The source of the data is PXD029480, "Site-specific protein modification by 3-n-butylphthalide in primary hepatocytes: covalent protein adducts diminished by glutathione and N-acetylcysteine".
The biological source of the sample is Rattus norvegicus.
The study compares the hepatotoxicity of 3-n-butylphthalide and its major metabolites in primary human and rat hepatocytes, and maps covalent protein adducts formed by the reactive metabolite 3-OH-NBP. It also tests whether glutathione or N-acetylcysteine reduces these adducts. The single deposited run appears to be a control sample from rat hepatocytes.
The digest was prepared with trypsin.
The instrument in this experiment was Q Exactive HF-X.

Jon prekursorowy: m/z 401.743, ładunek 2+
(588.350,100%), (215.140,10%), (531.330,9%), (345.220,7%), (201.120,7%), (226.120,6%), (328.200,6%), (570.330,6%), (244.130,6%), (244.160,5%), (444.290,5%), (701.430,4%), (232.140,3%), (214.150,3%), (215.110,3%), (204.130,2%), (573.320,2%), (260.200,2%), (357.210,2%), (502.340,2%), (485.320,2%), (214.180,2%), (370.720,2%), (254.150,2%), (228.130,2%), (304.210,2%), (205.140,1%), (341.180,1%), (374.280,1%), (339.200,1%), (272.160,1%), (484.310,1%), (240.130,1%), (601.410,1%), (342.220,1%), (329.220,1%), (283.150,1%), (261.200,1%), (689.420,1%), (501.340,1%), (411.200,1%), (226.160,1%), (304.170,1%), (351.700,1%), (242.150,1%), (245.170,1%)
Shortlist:
  TLGSVLGR, probability 0.99
Modified residues: none | Molecular formula: C34H63N11O11 | Calculated mass: 801.4709 Da | Intensity explained: 77% | Backbone bonds with an ion: 6 of 7 | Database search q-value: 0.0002 | Specificity: one end was not made by the enzyme
Annotated peaks: 232.14 [y_2], 345.22 [y_3], 444.29 [y_4], 531.33 [y_5], 588.35 [y_6], 701.43 [y_7], 215.14 [b_2], 272.16 [b_3], 215.11 [y_2-17], 328.20 [y_3-17], 570.33 [y_6-18], 342.22 [y_7-18^2+], 254.15 [b_3-18], 341.18 [b_4-18], 226.12 [GSV-18 internal], 244.13 [GSV internal], 357.21 [LGSV internal]